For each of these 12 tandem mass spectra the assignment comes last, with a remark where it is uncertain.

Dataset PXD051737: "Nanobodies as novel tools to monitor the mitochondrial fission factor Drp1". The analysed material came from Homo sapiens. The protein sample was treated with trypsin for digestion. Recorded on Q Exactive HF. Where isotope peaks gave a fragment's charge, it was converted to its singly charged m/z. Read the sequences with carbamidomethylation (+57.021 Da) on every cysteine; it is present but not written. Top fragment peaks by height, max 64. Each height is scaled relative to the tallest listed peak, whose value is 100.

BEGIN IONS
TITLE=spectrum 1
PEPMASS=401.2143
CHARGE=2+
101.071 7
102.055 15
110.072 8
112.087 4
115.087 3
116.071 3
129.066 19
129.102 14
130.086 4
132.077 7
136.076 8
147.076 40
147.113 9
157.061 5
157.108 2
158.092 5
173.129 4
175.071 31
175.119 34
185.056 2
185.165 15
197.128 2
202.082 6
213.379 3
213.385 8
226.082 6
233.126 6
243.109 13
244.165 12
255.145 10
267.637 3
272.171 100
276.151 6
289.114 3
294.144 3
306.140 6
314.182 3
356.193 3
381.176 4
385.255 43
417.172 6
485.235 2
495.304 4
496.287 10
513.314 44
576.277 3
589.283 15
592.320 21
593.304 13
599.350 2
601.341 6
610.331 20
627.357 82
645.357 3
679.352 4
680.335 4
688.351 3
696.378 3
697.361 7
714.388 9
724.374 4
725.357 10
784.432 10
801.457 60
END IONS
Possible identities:
1. SSNQLPR: 99%
Identified fragments:
101.071 → imm Q
112.087 → imm R-NH3
147.076 → a2
157.061 → b2-H2O
157.108 → y1-H2O
158.092 → y1-NH3
175.071 → b2
175.119 → y1
202.082 → int SN
243.109 → int NQ
255.145 → y2-NH3
272.171 → y2
289.114 → b3
314.182 → y5²⁺
356.193 → int NQL
385.255 → y3
417.172 → b4
495.304 → y4-H2O
496.287 → y4-NH3
513.314 → y4
610.331 → y5-NH3
627.357 → y5
696.378 → y6-H2O
697.361 → y6-NH3
714.388 → y6

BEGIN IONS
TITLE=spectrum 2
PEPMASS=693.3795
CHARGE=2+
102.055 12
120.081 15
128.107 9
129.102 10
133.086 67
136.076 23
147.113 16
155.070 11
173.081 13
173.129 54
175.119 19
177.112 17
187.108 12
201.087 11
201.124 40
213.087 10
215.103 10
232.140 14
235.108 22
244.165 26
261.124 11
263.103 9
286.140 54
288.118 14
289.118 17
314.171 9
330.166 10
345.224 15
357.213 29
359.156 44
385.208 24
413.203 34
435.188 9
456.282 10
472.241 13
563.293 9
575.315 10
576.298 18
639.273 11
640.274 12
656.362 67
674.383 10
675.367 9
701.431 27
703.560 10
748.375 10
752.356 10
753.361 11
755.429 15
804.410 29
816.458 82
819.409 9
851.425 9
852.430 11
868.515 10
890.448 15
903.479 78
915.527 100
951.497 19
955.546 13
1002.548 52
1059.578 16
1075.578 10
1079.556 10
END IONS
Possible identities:
1. SLETSLVPLSDPK: 99%
Identified fragments:
102.055 → imm E
129.102 → y1-H2O
147.113 → y1
173.129 → a2
201.124 → b2
244.165 → y2
330.166 → b3
413.203 → b4-H2O
656.362 → y6
755.429 → y7
868.515 → y8
955.546 → y9

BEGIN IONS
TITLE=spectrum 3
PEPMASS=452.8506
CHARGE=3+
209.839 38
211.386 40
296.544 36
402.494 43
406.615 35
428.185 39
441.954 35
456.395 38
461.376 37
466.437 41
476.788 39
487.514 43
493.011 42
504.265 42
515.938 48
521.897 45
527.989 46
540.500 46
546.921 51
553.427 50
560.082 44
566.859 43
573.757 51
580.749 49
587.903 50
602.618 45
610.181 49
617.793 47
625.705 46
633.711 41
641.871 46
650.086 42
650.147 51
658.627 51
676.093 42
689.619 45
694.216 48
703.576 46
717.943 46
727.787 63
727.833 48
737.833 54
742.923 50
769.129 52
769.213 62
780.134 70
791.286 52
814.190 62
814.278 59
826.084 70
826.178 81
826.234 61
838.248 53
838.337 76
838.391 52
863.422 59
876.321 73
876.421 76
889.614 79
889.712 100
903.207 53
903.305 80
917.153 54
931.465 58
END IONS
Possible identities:
1. CPTCPDACTFK: 60%
Identified fragments:
838.391 → y7

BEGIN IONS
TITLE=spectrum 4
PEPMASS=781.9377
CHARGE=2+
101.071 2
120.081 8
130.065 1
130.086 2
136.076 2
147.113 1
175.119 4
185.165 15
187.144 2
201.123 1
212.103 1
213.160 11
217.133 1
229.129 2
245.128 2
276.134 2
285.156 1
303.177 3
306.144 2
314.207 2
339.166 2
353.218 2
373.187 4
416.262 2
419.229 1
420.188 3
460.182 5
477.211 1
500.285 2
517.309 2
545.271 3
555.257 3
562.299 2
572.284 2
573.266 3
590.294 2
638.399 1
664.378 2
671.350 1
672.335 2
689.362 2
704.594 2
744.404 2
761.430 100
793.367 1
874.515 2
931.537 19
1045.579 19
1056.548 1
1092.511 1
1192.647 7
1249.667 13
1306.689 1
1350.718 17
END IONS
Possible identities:
1. IVTGFNGIPFTIQR: 99%
Identified fragments:
101.071 → imm Q
120.081 → imm F
175.119 → y1
185.165 → a2
201.123 → int VT
213.160 → b2
217.133 → int PF-CO
245.128 → int PF
285.156 → int NGI
303.177 → y2
306.144 → int TGF
314.207 → b3
353.218 → b4-H2O
416.262 → y3
420.188 → int TGFN
500.285 → b5-H2O
517.309 → y4
664.378 → y5
671.350 → b7-H2O
672.335 → b7-NH3
689.362 → b7
744.404 → y6-NH3
761.430 → y6
874.515 → y7
931.537 → y8
1045.579 → y9
1192.647 → y10
1249.667 → y11
1350.718 → y12

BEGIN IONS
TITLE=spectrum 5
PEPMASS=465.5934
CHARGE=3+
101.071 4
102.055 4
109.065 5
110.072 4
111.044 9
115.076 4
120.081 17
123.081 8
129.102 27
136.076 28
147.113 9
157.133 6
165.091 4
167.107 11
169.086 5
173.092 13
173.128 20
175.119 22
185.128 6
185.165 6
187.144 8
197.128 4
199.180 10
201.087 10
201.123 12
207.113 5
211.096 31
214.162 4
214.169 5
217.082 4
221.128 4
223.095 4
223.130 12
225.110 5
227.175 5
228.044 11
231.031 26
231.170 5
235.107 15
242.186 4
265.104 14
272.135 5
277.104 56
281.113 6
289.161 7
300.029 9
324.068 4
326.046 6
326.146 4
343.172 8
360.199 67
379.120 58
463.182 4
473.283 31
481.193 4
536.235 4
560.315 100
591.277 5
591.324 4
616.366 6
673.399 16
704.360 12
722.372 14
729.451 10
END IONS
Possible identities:
1. IKTDYTLSIANR: 99%
Identified fragments:
136.076 → imm Y
175.119 → y1
242.186 → b2
272.135 → y2-NH3
289.161 → y2
343.172 → y3-NH3
360.199 → y3
473.283 → y4
481.193 → int TDYT
560.315 → y5
673.399 → y6
704.360 → b6-H2O
722.372 → b6

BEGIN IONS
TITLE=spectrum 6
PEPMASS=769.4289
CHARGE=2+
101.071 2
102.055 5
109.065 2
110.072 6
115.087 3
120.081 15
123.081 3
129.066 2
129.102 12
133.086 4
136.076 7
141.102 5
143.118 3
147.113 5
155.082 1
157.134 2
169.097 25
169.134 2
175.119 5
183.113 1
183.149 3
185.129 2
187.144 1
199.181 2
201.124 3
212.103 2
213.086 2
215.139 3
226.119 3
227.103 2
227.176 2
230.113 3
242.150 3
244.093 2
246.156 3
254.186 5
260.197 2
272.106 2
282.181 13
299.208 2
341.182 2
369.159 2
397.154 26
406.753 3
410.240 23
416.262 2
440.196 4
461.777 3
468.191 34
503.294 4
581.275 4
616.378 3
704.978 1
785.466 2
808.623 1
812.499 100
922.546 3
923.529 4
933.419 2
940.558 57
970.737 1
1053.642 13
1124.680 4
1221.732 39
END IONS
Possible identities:
1. CGVPAIQPVLSGLAR: 99%
Identified fragments:
101.071 → imm Q
141.102 → int PA-CO
157.134 → int AI-CO
169.097 → int PA
175.119 → y1
183.113 → int LS-H2O
185.129 → int AI
201.124 → int LS
226.119 → int QP
242.150 → int IQ
246.156 → y2
282.181 → int PAI
406.753 → y8²⁺
410.240 → int PAIQ
416.262 → y4
461.777 → y9-H2O²⁺
503.294 → y5
616.378 → y6
812.499 → y8
922.546 → y9-H2O
923.529 → y9-NH3
940.558 → y9
1053.642 → y10
1124.680 → y11
1221.732 → y12

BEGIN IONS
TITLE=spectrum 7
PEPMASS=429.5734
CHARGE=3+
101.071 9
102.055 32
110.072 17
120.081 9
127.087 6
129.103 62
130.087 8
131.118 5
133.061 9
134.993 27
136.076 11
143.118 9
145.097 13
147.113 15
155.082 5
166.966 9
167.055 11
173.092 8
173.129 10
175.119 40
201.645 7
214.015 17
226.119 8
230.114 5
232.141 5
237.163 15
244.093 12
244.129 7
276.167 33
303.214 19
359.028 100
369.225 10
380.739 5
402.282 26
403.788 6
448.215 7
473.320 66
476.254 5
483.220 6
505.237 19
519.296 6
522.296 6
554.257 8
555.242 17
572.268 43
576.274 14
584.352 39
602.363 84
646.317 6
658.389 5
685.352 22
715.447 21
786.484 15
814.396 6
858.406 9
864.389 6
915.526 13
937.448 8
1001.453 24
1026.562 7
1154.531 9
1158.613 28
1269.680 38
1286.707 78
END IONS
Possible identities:
1. KDQEALEAVKR: 99%
Identified fragments:
101.071 → imm Q
102.055 → imm E
175.119 → y1
201.645 → y3²⁺
226.119 → b2-H2O
237.163 → y4²⁺
244.093 → int DQ
244.129 → b2
303.214 → y2
402.282 → y3
473.320 → y4
483.220 → b4-H2O
522.296 → y9²⁺
554.257 → b5-H2O
555.242 → b5-NH3
572.268 → b5
584.352 → y5-H2O
602.363 → y5
685.352 → b6
715.447 → y6
786.484 → y7
814.396 → b7
915.526 → y8
1026.562 → y9-NH3
1158.613 → y10
1286.707 → precursor

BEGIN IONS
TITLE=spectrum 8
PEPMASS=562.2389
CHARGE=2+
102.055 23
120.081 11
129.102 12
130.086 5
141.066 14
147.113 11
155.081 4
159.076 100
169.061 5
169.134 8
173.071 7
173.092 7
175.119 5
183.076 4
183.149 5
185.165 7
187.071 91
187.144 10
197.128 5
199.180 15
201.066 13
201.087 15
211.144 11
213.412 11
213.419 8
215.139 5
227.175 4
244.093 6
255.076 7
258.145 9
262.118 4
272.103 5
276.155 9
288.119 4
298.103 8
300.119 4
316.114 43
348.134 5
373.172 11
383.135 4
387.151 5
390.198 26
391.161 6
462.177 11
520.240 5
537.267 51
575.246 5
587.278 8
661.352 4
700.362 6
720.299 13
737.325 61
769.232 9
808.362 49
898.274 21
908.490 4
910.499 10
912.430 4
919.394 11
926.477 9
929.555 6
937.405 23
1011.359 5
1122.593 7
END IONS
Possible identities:
1. ADEQEIMCK: 70%
Identified fragments:
102.055 → imm E
129.102 → y1-H2O
130.086 → y1-NH3
147.113 → y1
159.076 → a2
169.061 → b2-H2O
187.071 → b2
288.119 → a3
298.103 → b3-H2O
316.114 → b3
387.151 → int EQE
808.362 → y6
919.394 → y7-H2O
937.405 → y7

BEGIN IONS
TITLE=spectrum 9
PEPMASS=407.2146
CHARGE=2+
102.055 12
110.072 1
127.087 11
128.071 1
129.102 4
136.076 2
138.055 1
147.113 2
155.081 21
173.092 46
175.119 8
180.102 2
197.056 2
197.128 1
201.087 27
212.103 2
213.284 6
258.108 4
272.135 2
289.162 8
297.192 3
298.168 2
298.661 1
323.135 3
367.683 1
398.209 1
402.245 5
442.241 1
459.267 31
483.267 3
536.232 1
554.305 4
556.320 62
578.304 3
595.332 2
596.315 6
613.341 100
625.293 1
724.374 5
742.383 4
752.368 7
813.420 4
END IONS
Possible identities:
1. AEGPGLNR: 99%
Identified fragments:
102.055 → imm E
127.087 → int GP-CO
155.081 → int GP
173.092 → a2
175.119 → y1
201.087 → b2
212.103 → int GPG
258.108 → b3
272.135 → y2-NH3
289.162 → y2
298.661 → y6-NH3²⁺
398.209 → precursor-H2O²⁺
402.245 → y3
442.241 → y4-NH3
459.267 → y4
556.320 → y5
596.315 → y6-NH3
613.341 → y6
724.374 → y7-H2O
742.383 → y7
813.420 → precursor

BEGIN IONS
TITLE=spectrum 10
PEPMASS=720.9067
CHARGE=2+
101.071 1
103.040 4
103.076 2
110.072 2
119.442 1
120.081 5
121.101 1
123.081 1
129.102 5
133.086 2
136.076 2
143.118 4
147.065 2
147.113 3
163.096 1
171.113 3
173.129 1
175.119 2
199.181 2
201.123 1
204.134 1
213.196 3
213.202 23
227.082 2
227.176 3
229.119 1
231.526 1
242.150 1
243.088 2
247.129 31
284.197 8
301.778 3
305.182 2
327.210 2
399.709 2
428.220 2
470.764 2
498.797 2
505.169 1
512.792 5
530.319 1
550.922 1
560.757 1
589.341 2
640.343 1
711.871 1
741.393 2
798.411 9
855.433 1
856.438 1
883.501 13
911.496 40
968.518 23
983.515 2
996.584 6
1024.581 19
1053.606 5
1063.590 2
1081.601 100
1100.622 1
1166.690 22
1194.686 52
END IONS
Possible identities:
1. VLFGPHM(ox)LKPTGK: 90%
Identified fragments:
110.072 → imm H
120.081 → imm F
147.113 → y1
204.134 → y2
305.182 → y3
327.210 → int KPT
399.709 → b7²⁺
512.792 → y9²⁺
798.411 → b7
883.501 → a8
911.496 → b8
1024.581 → y9
1063.590 → y10-H2O
1081.601 → y10

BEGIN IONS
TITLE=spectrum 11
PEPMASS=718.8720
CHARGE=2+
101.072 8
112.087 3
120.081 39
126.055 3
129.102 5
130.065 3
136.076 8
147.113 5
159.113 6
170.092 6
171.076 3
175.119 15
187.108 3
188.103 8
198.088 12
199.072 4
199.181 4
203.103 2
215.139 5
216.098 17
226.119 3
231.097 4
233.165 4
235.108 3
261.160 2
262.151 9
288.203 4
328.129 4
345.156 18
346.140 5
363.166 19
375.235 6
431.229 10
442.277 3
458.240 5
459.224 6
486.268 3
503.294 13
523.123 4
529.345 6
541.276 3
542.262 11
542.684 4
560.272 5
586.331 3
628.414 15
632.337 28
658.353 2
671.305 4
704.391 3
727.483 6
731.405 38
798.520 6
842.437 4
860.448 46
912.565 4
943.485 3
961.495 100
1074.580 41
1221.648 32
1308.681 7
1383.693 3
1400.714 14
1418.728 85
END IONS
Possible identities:
1. QSFLTEVEQLSR: 99%
Identified fragments:
101.072 → a1
112.087 → imm R-NH3
120.081 → imm F
175.119 → y1
188.103 → a2
198.088 → b2-H2O
199.072 → b2-NH3
203.103 → int TE-CO
215.139 → int LT
216.098 → b2
231.097 → int TE
233.165 → int FL-CO
235.108 → int SF
261.160 → int FL
262.151 → y2
345.156 → b3-H2O
346.140 → b3-NH3
363.166 → b3
375.235 → y3
458.240 → b4-H2O
459.224 → b4-NH3
486.268 → y4-NH3
503.294 → y4
560.272 → b5-NH3
632.337 → y5
731.405 → y6
842.437 → y7-H2O
860.448 → y7
943.485 → y8-H2O
961.495 → y8
1074.580 → y9
1221.648 → y10
1308.681 → y11

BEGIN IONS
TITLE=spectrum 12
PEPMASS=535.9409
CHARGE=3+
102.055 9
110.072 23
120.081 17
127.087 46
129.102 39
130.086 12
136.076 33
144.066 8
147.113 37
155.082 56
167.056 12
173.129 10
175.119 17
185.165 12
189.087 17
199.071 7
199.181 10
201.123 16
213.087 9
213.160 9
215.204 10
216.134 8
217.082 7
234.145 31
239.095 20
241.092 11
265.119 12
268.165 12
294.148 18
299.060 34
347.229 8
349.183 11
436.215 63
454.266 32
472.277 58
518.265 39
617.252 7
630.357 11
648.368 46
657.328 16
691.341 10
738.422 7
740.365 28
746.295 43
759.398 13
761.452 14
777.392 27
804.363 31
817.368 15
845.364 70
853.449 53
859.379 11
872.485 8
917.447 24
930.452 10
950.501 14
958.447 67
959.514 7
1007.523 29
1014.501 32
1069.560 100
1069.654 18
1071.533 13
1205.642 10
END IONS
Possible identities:
1. SEREDEVLLVSSSR: 99%
Identified fragments:
102.055 → imm E
175.119 → y1
189.087 → a2
199.071 → b2-H2O
217.082 → b2
349.183 → y3
436.215 → y4
617.252 → b5
630.357 → y6-H2O
648.368 → y6
746.295 → b6
761.452 → y7
817.368 → a7
845.364 → b7
930.452 → a8
958.447 → b8
1071.533 → b9